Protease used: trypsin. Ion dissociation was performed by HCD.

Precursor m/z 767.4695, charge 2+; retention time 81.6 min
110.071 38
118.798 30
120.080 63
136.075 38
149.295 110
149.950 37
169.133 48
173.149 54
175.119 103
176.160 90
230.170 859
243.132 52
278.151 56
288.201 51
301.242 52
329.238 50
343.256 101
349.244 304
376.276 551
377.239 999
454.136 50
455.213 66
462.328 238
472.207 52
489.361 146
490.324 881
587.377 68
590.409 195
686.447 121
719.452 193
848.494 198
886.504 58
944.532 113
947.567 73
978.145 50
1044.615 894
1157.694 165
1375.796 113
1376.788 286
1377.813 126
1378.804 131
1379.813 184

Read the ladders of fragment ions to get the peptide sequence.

The uncharged mass of the precursor at m/z 767.4695 (2+) is 1532.924 Da.

Series: y; read from: C-terminus; start: water plus a proton (19.018):
y1 376.276: +357.258 = K(+229.16)
y2 489.361: +113.085 = L/I
y3 590.409: +101.048 = T
y4 719.452: +129.043 = E
y5 848.494: +129.042 = E
y6 947.567: +99.073 = V
y7 1044.615: +97.048 = P
y8 1157.694: +113.079 = L/I
Gap between the last y ion and the whole peptide (MH+): 376.24 = F with the terminal +229.16

b-ion series, N-terminus onward, starting at 1.007 (a proton):
b1 377.239: +376.232 = F with the terminal +229.16
b2 490.324: +113.085 = L/I
b3 587.377: +97.053 = P
b4 686.447: +99.070 = V
b6 944.532: +258.085 = tentatively E + E
The last b ion falls 571.39 short of MH+ minus water, which corresponds to a gap (residues unknown)

matched_peptide = [TMT6plex]-FLPVEETLK[TMT6plex]; calculated_mass = 1532.922 Da. Caveat: nothing in these steps tells L from I.

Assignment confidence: 0.99
Peak labels:
y1 376.276
y2 489.361
y3 590.409
y4 719.452
y5 848.494
y6 947.567
y7 1044.615
y8 1157.694
b1 377.239
b2 490.324
b3 587.377
b4 686.447
b6 944.532
a1 349.244
a2 462.328
internal PVEE 455.213
F immonium 120.080
cleaved tag 230.170